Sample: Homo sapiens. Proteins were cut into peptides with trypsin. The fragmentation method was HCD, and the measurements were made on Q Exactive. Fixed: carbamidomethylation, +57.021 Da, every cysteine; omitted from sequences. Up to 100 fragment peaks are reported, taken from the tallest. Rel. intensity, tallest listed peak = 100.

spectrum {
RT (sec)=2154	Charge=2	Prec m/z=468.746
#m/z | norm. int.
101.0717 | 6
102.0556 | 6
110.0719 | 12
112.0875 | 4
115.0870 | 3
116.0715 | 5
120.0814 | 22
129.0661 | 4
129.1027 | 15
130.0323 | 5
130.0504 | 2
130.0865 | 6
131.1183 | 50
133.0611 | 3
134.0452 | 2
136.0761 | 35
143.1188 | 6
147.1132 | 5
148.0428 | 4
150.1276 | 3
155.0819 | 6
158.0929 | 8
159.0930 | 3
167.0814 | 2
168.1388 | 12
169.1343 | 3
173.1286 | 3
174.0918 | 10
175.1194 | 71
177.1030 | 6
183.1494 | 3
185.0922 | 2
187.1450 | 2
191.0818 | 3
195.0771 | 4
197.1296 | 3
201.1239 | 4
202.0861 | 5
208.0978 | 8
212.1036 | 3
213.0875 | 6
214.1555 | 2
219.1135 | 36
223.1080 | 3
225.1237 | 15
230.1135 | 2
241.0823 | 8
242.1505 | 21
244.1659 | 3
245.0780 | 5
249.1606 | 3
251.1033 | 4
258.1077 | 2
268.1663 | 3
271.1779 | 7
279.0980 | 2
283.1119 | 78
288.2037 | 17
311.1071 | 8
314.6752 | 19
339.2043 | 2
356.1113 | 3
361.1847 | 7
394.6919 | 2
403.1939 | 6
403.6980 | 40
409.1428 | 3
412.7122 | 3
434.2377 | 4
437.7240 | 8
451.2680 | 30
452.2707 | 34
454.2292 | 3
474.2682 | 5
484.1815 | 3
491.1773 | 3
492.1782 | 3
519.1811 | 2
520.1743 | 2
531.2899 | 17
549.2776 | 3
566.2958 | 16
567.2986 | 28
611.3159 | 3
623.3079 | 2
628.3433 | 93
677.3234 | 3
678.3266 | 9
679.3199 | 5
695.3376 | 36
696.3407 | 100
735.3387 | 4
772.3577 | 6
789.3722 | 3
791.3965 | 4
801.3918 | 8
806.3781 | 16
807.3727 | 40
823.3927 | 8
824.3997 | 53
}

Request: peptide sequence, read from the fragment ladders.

The precursor sits at m/z 468.746 with charge 2+, so the neutral mass is 935.477 Da.

Beginning at water plus a proton (19.018), read the y ions from the C-terminus:
y1 175.1194: +156.1016 = R
y2 288.2037: +113.0843 = L/I
y3 451.2680: +163.0643 = Y
y4 566.2958: +115.0278 = D
y5 695.3376: +129.0418 = E
y6 823.3927: +128.0551 = Q
Beyond the last y ion, up to the whole peptide (MH+): 113.09 = L/I

Match = IQEDYLR, mass (calc.) = 935.471 Da. Note that the steps do not separate L from I.

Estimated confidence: almost certain, 99%
Ions assigned: Imm-Q at 101.0717; Imm-E at 102.0556; Imm-R-NH3 at 112.0875; Imm-Y at 136.0761; y1-NH3 at 158.0929; y1 at 175.1194; a2 at 214.1555; b2-NH3 at 225.1237; b2 at 242.1505; y2-NH3 at 271.1779; y2 at 288.2037; y6-H2O^2+ at 403.1939; y3-NH3 at 434.2377; y3 at 451.2680; y4 at 566.2958; y5-H2O at 677.3234; y5 at 695.3376; y6 at 823.3927